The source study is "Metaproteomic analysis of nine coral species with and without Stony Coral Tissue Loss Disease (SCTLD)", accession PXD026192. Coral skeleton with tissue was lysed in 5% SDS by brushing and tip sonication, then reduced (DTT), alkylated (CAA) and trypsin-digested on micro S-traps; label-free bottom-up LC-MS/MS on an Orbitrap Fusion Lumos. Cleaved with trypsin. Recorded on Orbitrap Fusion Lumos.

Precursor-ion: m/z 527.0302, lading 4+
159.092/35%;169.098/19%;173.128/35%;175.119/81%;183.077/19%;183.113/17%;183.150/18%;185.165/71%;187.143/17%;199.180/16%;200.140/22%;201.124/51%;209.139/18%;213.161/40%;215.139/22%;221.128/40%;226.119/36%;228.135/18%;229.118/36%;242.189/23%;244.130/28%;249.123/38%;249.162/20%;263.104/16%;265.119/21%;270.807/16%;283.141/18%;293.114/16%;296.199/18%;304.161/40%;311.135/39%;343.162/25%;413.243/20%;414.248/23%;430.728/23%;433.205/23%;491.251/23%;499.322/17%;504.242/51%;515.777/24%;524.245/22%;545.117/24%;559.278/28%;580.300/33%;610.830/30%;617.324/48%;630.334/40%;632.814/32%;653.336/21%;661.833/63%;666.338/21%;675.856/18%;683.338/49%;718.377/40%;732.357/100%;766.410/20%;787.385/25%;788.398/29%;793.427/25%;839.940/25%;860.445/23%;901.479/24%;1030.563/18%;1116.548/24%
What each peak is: 175.119 y1, 183.077 b2-NH3, 304.161 y2, 311.135 b3-NH3, 343.162 internal QVD, 430.728 y7^2, 433.205 y3, 504.242 y4, 515.777 y9^2, 524.245 b5-H2O, 580.300 y10^2, 617.324 y5, 653.336 b6-NH3, 661.833 y11^2, 718.377 y12^2, 732.357 y6, 766.410 b7-NH3, 839.940 y14^2, 860.445 y7, 901.479 b16^2, 1030.563 y9
Peptide candidates: {"QAQVDKLYEGLKDLAEER": "confident, 99%"}
Mods: none; Formula: C91H149N25O32; Monoisotopic mass: 2104.0800 Da; Error: +5.5 ppm; Matched intensity: 40%; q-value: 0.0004; Observed mass: 2104.092 Da